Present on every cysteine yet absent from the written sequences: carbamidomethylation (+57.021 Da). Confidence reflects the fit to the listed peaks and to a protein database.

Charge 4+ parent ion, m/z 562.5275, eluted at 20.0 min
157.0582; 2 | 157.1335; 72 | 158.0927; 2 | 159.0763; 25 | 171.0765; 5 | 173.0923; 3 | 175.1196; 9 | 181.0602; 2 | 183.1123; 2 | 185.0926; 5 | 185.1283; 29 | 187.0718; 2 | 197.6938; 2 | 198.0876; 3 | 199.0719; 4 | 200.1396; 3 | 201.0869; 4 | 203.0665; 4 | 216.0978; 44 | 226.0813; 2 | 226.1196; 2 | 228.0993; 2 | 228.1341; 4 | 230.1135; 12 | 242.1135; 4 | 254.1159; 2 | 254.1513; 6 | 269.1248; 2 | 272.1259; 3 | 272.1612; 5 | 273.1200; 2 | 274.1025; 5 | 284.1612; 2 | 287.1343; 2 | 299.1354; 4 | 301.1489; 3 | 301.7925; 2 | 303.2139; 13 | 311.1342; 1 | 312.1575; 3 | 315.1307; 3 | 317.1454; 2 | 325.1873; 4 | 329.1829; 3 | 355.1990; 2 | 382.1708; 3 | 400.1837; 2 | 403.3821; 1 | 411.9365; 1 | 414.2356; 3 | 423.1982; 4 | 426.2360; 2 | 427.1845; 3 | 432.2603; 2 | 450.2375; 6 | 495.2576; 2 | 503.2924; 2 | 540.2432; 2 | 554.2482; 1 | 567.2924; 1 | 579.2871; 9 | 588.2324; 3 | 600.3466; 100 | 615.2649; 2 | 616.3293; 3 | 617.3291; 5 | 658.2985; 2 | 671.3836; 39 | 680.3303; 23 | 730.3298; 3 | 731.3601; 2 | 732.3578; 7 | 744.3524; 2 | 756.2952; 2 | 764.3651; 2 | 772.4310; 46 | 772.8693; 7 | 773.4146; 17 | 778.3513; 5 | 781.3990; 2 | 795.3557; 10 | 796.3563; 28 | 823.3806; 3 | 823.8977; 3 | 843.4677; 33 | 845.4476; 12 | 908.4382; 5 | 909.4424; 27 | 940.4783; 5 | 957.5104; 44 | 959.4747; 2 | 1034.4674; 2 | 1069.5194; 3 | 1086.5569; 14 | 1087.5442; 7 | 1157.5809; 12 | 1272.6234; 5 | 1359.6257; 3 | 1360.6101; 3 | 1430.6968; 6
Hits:
1. ALSAASTTGGASDAENATAPAEKR	near certain
Mods: none
Monoisotopic mass: 2246.0775 Da
Error: +1.5 ppm
Backbone bonds with an ion: 20 of 23
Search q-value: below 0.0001
Protein match: calcium/calmodulin-dependent protein kinase (SMACR_04619, A0A8S9A796)
Species: Sordaria macrospora
Residues whose order the peaks leave open: A1-L2, S6-T7
Assignments:
| m/z | ion |
|---|---|
| 600.3466 | y5 |
| 157.1335 | a2 |
| 772.4310 | y7 |
| 216.0978 | internal-TGG |
| 957.5104 | y9 |
| 671.3836 | y6 |
| 843.4677 | y8 |
| 185.1283 | b2 |
| 159.0763 | internal-SA |
| 680.3303 | y13^2 |
| 1086.5569 | y10 |
| 303.2139 | y2 |
| 230.1135 | internal-SAA |
| 1157.5809 | y11 |
| 175.1196 | y1 |
| 772.8693 | y16^2 |
| 1430.6968 | y14 |
| 254.1513 | b3-H2O |
| 908.4382 | y19-H2O^2 |
| 274.1025 | internal-ASD |
| 940.4783 | y9-NH3 |
| 272.1612 | b3 |
| 1272.6234 | y12 |
| 201.0869 | internal-AE |
| 203.0665 | internal-SD |
| 325.1873 | b4-H2O |
| 329.1829 | internal-AEK |
| 414.2356 | b5 |
| 823.3806 | y17^2 |
| 315.1307 | internal-AEN |
| 198.0876 | internal-TGG-H2O |
| 173.0923 | internal-AT |
| 1069.5194 | y10-NH3 |
| 503.2924 | y4 |
| 744.3524 | y15^2 |
| 269.1248 | internal-NAT-H2O |
| 158.0927 | y1-NH3 |
| 764.3651 | y16-NH3^2 |
| 317.1454 | internal-SAAS |
| 426.2360 | internal-PAEK |
| 432.2603 | y3 |
| 287.1343 | internal-NAT |
| 273.1200 | internal-GGAS |
| 187.0718 | internal-DA |

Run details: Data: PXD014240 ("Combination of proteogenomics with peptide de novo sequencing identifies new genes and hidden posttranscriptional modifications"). Sample species: Sordaria macrospora. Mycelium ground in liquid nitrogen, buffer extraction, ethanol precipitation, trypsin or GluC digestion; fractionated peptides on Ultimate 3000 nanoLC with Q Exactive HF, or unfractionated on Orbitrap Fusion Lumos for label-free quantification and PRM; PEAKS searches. Conditions of this sample: strain: R19027 (wild type); genotype: wild type; genome: PRJNA391581; material: mycelium; time: 7 days; medium: BMM liquid medium; method: trypsin digestion, pH 8. Peptides were produced with trypsin as the protease.